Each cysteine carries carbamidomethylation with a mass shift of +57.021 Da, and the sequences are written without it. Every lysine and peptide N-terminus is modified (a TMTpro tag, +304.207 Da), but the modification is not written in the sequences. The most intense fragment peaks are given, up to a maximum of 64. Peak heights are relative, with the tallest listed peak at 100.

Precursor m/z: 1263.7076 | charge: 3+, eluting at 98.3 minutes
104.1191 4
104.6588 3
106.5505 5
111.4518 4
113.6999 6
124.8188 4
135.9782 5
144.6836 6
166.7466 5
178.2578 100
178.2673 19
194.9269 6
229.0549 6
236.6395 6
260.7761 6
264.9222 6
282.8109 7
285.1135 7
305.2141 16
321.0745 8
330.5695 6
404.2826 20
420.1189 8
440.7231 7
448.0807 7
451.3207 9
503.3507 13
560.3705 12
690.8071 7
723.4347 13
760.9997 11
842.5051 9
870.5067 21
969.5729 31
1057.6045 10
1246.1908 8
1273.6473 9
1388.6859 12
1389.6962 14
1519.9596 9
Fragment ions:
mz,ion
451.32,y1 +K
1519.96,y9
404.28,b1 +V
503.35,b2 +V
560.37,b3 +G
723.43,b4 +Y
870.51,b5 +F
969.57,b6 +V
1273.65,b9 +SGC
1388.69,b10 +D
842.51,a5
420.12,internal SGCD
305.21,intact tag
1389.70,b10 M+1
Possible peptides:
1) VVGYFVSGCDPTIM[Oxidation]GIGPVPAINGALKK (prob. 0.90)
Elemental formula: C154[13C]21H285N35[15N]6O46S2
Precursor error: -4.8 ppm
Bonds covered: 10 of 27
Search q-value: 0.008
Protein's organism: Mus musculus
Observed mass: 3788.101 Da
Residues the ladder does not order: S7-C9, P11-V19, P20-K27

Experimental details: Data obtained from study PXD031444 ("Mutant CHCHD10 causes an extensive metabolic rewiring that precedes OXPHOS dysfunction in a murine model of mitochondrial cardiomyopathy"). Sample source (organism): Mus musculus. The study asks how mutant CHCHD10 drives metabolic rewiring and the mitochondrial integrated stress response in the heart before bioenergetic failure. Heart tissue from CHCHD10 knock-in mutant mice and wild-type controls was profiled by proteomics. The enzyme used for digestion was trypsin. Acquisition: HCD on Orbitrap Fusion Lumos.